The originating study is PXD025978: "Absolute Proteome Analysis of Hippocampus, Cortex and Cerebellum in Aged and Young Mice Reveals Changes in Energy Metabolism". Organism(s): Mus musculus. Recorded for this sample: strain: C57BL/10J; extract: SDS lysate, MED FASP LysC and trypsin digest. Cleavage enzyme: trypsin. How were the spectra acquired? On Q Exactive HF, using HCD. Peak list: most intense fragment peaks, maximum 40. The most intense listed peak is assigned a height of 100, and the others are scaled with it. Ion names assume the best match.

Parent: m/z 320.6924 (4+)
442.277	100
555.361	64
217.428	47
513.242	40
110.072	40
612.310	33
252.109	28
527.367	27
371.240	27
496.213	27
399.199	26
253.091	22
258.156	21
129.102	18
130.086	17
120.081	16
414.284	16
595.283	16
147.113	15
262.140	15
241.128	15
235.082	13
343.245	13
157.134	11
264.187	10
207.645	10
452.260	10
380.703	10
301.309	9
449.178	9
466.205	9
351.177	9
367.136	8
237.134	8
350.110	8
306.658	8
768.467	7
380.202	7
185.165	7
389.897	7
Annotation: 147.113: y1; 262.140: y2; 399.199: y3; 513.242: y4; 612.310: y5; 306.658: y5^2+; 371.240: b3; 555.361: b5; 129.102: y1-18; 130.086: y1-17; 496.213: y4-17; 595.283: y5-17; 343.245: a3; 527.367: a5; 252.109: NH internal; 253.091: HD internal; 258.156: TR internal; 351.177: VNH internal; 367.136: NHD internal; 442.277: TRIA internal; 466.205: VNHD internal; 110.072: immonium H
Match: LTRIAIVNHDK
ID confidence: 99%
Chemical formula: C56H98N18O16
Precursor mass error: -0.3 ppm
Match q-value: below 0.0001
Taxon: Mus musculus
Observed mass: 1278.740 Da
Order not fixed by the main ion series: L1-R3, I4-A5